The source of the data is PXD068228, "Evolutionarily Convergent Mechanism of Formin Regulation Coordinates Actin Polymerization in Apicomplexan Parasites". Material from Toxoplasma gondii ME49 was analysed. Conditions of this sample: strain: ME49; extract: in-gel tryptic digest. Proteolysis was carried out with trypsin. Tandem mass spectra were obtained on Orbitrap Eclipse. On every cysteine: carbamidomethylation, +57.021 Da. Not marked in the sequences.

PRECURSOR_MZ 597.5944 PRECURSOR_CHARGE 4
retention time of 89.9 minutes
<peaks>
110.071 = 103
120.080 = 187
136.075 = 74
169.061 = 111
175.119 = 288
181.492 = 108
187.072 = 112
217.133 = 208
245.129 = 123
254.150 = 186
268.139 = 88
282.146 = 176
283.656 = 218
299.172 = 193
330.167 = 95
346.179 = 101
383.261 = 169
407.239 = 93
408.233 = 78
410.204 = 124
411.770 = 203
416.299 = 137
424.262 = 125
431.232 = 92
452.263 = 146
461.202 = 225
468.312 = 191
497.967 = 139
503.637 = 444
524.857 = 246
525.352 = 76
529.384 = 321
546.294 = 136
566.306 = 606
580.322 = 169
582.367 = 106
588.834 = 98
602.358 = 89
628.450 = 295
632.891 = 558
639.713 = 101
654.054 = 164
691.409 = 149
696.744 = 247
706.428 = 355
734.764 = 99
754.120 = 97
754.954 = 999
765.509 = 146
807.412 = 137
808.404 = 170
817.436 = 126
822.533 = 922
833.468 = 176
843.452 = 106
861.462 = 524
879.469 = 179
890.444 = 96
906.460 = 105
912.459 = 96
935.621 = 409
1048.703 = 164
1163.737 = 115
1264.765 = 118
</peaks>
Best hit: EGLQRPPTPFTDLLGHVLLKR - 99%
Chemical formula: C109H179N31O29
Calculated monoisotopic mass: 2386.3485 Da
Precursor error: -0.0 ppm
Backbone bonds with an ion: 15 of 20
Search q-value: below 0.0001
Protein: Apicoplast-associated thioredoxin family protein Atrx1 (TGME49_312110, S8EUK3)
Species: Toxoplasma gondii
Order not shown by the fragments: E1-G2, R5-T8, L19-K20
Peak labels: 175.119 y1, 416.299 y3, 529.384 y4, 628.450 y5, 765.509 y6, 383.261 y6^2, 822.533 y7, 411.770 y7^2, 935.621 y8, 468.312 y8^2, 1048.703 y9, 524.857 y9^2, 1163.737 y10, 582.367 y10^2, 1264.765 y11, 632.891 y11^2, 706.428 y12^2, 754.954 y13^2, 503.637 y13^3, 654.054 y17^3, 696.744 y18^3, 187.072 b2, 879.469 b8, 169.061 b2-H2O, 282.146 b3-H2O, 410.204 b4-H2O, 566.306 b5-H2O, 283.656 b5-H2O^2, 861.462 b8-H2O, 431.232 b8-H2O^2, 217.133 internal-PF-CO, 245.129 internal-PF, 299.172 internal-GLQ, 330.167 internal-TDL, 346.179 internal-TPF, 407.239 internal-LGHV, 452.263 internal-RPPT, 461.202 internal-PFTD, 110.071 imm H, 120.080 imm F